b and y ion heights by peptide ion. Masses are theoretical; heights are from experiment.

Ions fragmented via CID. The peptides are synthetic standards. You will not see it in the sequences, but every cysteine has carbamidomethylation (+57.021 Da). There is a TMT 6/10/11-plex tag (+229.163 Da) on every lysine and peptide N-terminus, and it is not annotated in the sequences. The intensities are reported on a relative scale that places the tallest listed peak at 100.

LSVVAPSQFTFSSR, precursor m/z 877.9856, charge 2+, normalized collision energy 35
- 343.254 <87> <b1>
- 349.183 <2> <y3>
- 430.286 <20> <b2>
- 496.251 <2> <y4>
- 528.759 <4> <y9²⁺>
- 529.355 <28> <b3>
- 564.278 <1> <y10²⁺>
- 597.299 <6> <y5>
- 613.812 <27> <y11²⁺>
- 628.423 <40> <b4>
- 663.346 <1> <y12²⁺>
- 699.460 <45> <b5>
- 744.367 <23> <y6>
- 796.513 <17> <b6>
- 883.545 <2> <b7>
- 959.458 <9> <y8>
- 1011.604 <6> <b8>
- 1056.511 <63> <y9>
- 1127.548 <44> <y10>
- 1158.672 <5> <b9>
- 1226.616 <38> <y11>
- 1259.720 <4> <b10>
- 1325.685 <15> <y12>
- 1406.788 <5> <b11>
- 1412.717 <100> <y13>
- 1493.820 <2> <b12>
- 1580.852 <4> <b13>

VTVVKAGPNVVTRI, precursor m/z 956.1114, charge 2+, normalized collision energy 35
- 329.239 <14> <b1>
- 389.251 <5> <y3>
- 430.286 <20> <b2>
- 488.319 <7> <y4>
- 529.355 <34> <b3>
- 557.373 <7> <b7²⁺>
- 587.388 <5> <y5>
- 628.423 <30> <b4>
- 642.404 <14> <y10²⁺>
- 662.921 <11> <b9²⁺>
- 691.938 <18> <y11²⁺>
- 712.456 <45> <b10²⁺>
- 741.472 <9> <y12²⁺>
- 761.990 <34> <b11²⁺>
- 791.996 <34> <y13²⁺>
- 798.483 <32> <y7>
- 812.514 <18> <b12²⁺>
- 855.505 <89> <y8>
- 890.564 <100> <b13²⁺>
- 926.542 <77> <y9>
- 985.681 <57> <b5>
- 1056.718 <50> <b6>
- 1113.740 <25> <b7>
- 1283.800 <43> <y10>
- 1324.835 <7> <b9>
- 1382.868 <36> <y11>
- 1423.904 <9> <b10>
- 1481.937 <14> <y12>
- 1522.972 <7> <b11>
- 1582.984 <39> <y13>
- 1624.020 <5> <b12>

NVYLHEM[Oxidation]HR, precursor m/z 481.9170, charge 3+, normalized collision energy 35
- 175.119 <29> <y1>
- 230.110 <21> <y3²⁺>
- 312.178 <14> <y2>
- 344.213 <7> <b1>
- 363.161 <57> <y5²⁺>
- 419.703 <14> <y6²⁺>
- 428.748 <64> <b5²⁺>
- 443.282 <50> <b2>
- 459.213 <43> <y3>
- 493.269 <36> <b6²⁺>
- 550.769 <14> <y8²⁺>
- 566.787 <14> <b7²⁺>
- 588.256 <71> <y4>
- 606.345 <64> <b3>
- 635.316 <64> <b8²⁺>
- 719.429 <100> <b4>
- 725.315 <36> <y5>

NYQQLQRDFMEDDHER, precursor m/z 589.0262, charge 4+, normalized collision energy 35
- 175.119 <5> <y1>
- 221.114 <15> <y3²⁺>
- 267.444 <1> <y6³⁺>
- 278.627 <23> <y4²⁺>
- 304.162 <13> <y2>
- 336.141 <11> <y5²⁺>
- 344.213 <13> <b1>
- 360.147 <1> <y8³⁺>
- 400.662 <5> <y6²⁺>
- 441.220 <29> <y3>
- 450.523 <2> <y10³⁺>
- 466.182 <7> <y7²⁺>
- 493.209 <3> <y11³⁺>
- 507.276 <23> <b2>
- 530.904 <7> <y12³⁺>
- 539.717 <13> <y8²⁺>
- 556.247 <30> <y4>
- 573.590 <17> <y13³⁺>
- 580.822 <14> <b7²⁺>
- 597.230 <2> <y9²⁺>
- 616.276 <2> <y14³⁺>
- 635.335 <22> <b3>
- 638.336 <74> <b8²⁺>
- 670.630 <4> <y15³⁺>
- 671.274 <39> <y5>
- 675.281 <16> <y10²⁺>
- 683.981 <9> <b14³⁺>
- 711.870 <100> <b9²⁺>
- 726.995 <22> <b15³⁺>
- 739.310 <25> <y11²⁺>
- 763.394 <20> <b4>
- 777.390 <58> <b10²⁺>
- 795.852 <40> <y12²⁺>
- 800.317 <29> <y6>
- 841.912 <34> <b11²⁺>
- 859.881 <20> <y13²⁺>
- 876.478 <4> <b5>
- 899.425 <51> <b12²⁺>
- 923.910 <2> <y14²⁺>
- 931.357 <4> <y7>
- 956.938 <28> <b13²⁺>
- 1004.536 <1> <b6>
- 1005.442 <2> <y15²⁺>

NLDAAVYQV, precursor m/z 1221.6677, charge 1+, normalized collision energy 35
- 344.213 <1> <b1>
- 457.297 <5> <b2>
- 572.324 <47> <b3>
- 643.361 <24> <b4>
- 714.398 <62> <b5>
- 813.467 <100> <b6>
- 976.530 <71> <b7>
- 1104.589 <66> <b8>

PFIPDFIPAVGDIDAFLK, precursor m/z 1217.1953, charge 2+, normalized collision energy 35
- 376.276 <24> <y1>
- 474.291 <21> <b2>
- 489.360 <12> <y2>
- 587.375 <71> <b3>
- 603.850 <3> <y9²⁺>
- 636.428 <15> <y3>
- 639.369 <1> <y10²⁺>
- 684.428 <4> <b4>
- 687.895 <4> <y11²⁺>
- 707.465 <53> <y4>
- 744.437 <3> <y12²⁺>
- 799.455 <45> <b5>
- 817.971 <2> <y13²⁺>
- 822.492 <11> <y5>
- 875.485 <3> <y14²⁺>
- 924.011 <8> <y15²⁺>
- 935.576 <37> <y6>
- 946.524 <28> <b6>
- 980.553 <5> <y16²⁺>
- 1050.603 <5> <y7>
- 1054.088 <2> <y17²⁺>
- 1059.608 <67> <b7>
- 1107.625 <25> <y8>
- 1156.660 <10> <b8>
- 1206.693 <5> <y9>
- 1227.698 <4> <b9>
- 1277.730 <5> <y10>
- 1326.766 <16> <b10>
- 1374.783 <100> <y11>
- 1383.787 <4> <b11>
- 1487.867 <9> <y12>
- 1498.814 <22> <b12>
- 1611.898 <7> <b13>
- 1634.936 <44> <y13>
- 1726.925 <21> <b14>
- 1749.962 <1> <y14>
- 1797.962 <8> <b15>
- 1847.015 <64> <y15>
- 1945.031 <5> <b16>
- 1960.099 <6> <y16>